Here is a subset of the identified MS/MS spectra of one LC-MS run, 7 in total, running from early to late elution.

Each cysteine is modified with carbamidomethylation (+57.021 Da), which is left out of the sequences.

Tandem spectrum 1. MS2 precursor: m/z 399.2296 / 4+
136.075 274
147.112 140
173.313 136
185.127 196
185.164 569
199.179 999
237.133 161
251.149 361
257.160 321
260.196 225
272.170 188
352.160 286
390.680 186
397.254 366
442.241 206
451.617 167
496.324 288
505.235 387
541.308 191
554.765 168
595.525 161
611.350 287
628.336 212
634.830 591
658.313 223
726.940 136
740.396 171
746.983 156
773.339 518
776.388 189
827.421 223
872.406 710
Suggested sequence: LLVDRVASEDVHLK
ID confidence: firm, 99%
Formula: C70H120N20O22
Error: +0.4 ppm
Share of listed intensity explained: 40%
Protein: Monoacylglycerol lipase (MSMEG_0220, A0QNZ7)
Position in protein: 237-250
Stretches of unproven order: L1-V3, D4-A7
Peak assignments: {"y1": 147.112, "y2": 260.196, "y3": 397.254, "y4": 496.324, "y5": 611.350, "y6": 740.396, "y7": 827.421, "y11++": 634.830, "a2": 199.179, "internal DVH": 352.160, "internal DRVA": 442.241}

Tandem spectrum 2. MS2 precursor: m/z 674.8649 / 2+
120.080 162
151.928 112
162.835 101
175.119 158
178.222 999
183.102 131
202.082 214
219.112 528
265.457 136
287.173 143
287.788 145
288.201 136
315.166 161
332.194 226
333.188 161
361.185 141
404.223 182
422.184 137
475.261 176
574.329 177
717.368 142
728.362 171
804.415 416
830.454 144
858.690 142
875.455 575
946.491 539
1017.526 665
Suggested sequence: FAIAAAETVAASAR
ID confidence: firm, 99%
Formula: C59H97N17O19
Error: +0.4 ppm
Share of listed intensity explained: 56%
Stretches of unproven order: F1-A2, E7-T8, S12-A13
Peak assignments: {"y1": 175.119, "y3": 333.188, "y4": 404.223, "y5": 475.261, "y6": 574.329, "y8": 804.415, "y9": 875.455, "y10": 946.491, "y11": 1017.526, "b2": 219.112, "b3": 332.194, "immonium F": 120.080}

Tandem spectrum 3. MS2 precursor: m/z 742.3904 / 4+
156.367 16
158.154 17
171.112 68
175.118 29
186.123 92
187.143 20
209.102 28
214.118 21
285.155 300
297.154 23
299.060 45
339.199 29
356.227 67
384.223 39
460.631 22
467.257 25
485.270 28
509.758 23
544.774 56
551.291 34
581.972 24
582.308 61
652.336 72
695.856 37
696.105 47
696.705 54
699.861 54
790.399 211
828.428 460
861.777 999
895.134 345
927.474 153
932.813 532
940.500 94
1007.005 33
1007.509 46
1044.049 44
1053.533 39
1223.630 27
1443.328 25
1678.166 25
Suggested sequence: GINVTLAERGPDGTLIRDAHVETSAFAR
ID confidence: good, 90%
Formula: C127H208N40O42
Error: -1.5 ppm
Share of listed intensity explained: 65%
Protein: DNA-directed RNA polymerase subunit beta' (rpoC, A0QS66)
Position in protein: 895-922
Stretches of unproven order: G1-I2, A7-R9, G10-D12, G13-D18, A19-H20, V21-E22, S24-A27
Peak assignments: {"y1": 175.118, "y5": 551.291, "y6": 652.336, "y10++": 544.774, "y16+++": 581.972, "y19++": 1007.005, "y22+++": 790.399, "y24+++": 861.777, "y26+++": 932.813, "y26++++": 699.861, "b2": 171.112, "b3": 285.155, "b4": 384.223, "b5": 485.270, "b12": 1223.630, "b20++": 1044.049, "b5-H2O": 467.257, "a4": 356.227, "internal NV-CO": 186.123, "internal AH": 209.102, "internal NV": 214.118, "y19++ iso1": 1007.509}

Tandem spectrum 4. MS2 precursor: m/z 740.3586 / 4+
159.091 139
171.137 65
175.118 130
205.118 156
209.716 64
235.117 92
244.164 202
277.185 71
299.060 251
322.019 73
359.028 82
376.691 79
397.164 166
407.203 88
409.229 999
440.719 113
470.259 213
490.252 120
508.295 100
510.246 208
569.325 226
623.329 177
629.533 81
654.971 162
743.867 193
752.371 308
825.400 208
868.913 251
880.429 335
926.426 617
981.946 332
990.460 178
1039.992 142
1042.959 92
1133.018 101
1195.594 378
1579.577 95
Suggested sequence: MQHLLEQVQDSYGPHPAGEFWVPHR
ID confidence: firm, 99%
Formula: C134H192N38O37S
Error: +0.7 ppm
Share of listed intensity explained: 79%
Protein: Acyltransferase family protein (MSMEG_6409, A0R634)
Position in protein: 197-221
Stretches of unproven order: M1-H3, G13-H15, P16-F20, P23-H24
Peak assignments: {"y1": 175.118, "y3": 409.229, "y3++": 205.118, "y4": 508.295, "y10": 1195.594, "y13++": 743.867, "y14++": 825.400, "y15++": 868.913, "y16++": 926.426, "y17++": 990.460, "y18++": 1039.992, "b3": 397.164, "b4": 510.246, "b5": 623.329, "b6": 752.371, "b6++": 376.691, "b7": 880.429, "b7++": 440.719, "b8++": 490.252, "b20++": 1133.018, "y17-NH3++": 981.946, "internal PH": 235.117, "internal LEQV": 470.259, "immonium W": 159.091}

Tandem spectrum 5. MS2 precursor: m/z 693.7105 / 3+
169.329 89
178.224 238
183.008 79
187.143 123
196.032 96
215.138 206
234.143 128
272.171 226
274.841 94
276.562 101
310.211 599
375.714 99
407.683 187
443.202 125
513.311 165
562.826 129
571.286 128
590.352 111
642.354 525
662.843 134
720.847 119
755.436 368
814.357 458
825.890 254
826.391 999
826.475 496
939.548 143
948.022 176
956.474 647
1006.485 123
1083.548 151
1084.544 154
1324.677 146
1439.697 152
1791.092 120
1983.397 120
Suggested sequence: GQEATRAELPSLAIEQIPR
ID confidence: good, 90%
Formula: C89H151N27O30
Error: -1.1 ppm
Share of listed intensity explained: 35%
Protein: Conserved MCE-associated protein (MSMEI_5733, I7G956)
Position in protein: 36-54
Stretches of unproven order: G1-L9, P10-S11, Q16-I17, P18-R19
Peak assignments: {"y2": 272.171, "y4": 513.311, "y5": 642.354, "y6": 755.436, "y7": 826.475, "y8": 939.548, "b9": 956.474, "b13": 1324.677, "b13++": 662.843}

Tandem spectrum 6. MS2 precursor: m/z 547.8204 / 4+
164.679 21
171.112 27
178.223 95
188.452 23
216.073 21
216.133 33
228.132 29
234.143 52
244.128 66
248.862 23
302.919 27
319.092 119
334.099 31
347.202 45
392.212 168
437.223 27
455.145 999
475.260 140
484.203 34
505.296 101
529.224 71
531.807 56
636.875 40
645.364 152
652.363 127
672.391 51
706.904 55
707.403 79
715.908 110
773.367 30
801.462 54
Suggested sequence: KRPLPFPPEPLASIGIQATR
ID confidence: good, 90%
Formula: C101H166N28O26
Error: -0.1 ppm
Share of listed intensity explained: 25%
Stretches of unproven order: K1-E9, P10-L11, G15-I16, A18-R20
Peak assignments: {"y3": 347.202, "y4": 475.260, "y6": 645.364, "b9++": 531.807, "b11++": 636.875, "b12++": 672.391, "b13++": 715.908, "b13-H2O++": 706.904, "b13-H2O++ iso1": 707.403}

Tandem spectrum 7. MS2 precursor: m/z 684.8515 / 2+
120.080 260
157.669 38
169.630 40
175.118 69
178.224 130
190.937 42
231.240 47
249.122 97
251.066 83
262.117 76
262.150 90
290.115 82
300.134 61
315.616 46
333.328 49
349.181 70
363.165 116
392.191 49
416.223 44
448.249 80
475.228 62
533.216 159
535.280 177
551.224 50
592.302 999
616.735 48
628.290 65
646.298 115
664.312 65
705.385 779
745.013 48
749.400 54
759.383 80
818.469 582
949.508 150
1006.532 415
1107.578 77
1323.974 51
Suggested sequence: GGFTGMLLGSVSSR
ID confidence: firm, 99%
Formula: C58H97N17O19S
Error: +1.2 ppm
Share of listed intensity explained: 83%
Protein: Universal stress protein MSMEG_3950/MSMEI_3859 (MSMEG_3950, A0QZA1)
Position in protein: 266-279
Stretches of unproven order: G1-F3
Peak assignments: {"y1": 175.118, "y2": 262.150, "y3": 349.181, "y4": 448.249, "y5": 535.280, "y6": 592.302, "y7": 705.385, "y8": 818.469, "y9": 949.508, "y10": 1006.532, "y11": 1107.578, "b3": 262.117, "b4": 363.165, "b6": 551.224, "b7": 664.312, "b6-H2O": 533.216, "b7-H2O": 646.298, "b8-H2O": 759.383, "internal FT": 249.122, "internal TGM": 290.115, "immonium F": 120.080}

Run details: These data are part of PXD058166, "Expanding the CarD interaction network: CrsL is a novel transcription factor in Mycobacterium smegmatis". The analysed material came from Mycolicibacterium smegmatis. FLAG pull-downs were used to find interaction partners of the essential transcription factor CarD and of ApeB in Mycobacterium smegmatis. Eluates from CarD-FLAG, ApeB-FLAG and untagged wild-type strains were analysed at exponential and stationary growth phase, one run each. The sample: material: cells; genotype: CarD-FLAG; treatment: anhydrotetracycline induction; dose: 1 ng/mL anhydrotetracycline; time: stationary phase (24 h); medium: Middlebrook 7H9 with 0.2% glycerol and 0.05% Tween 80; extract: anti-FLAG immunoprecipitation eluate. Proteolysis: trypsin. Acquisition details: instrument Orbitrap Fusion Lumos, fragmentation HCD.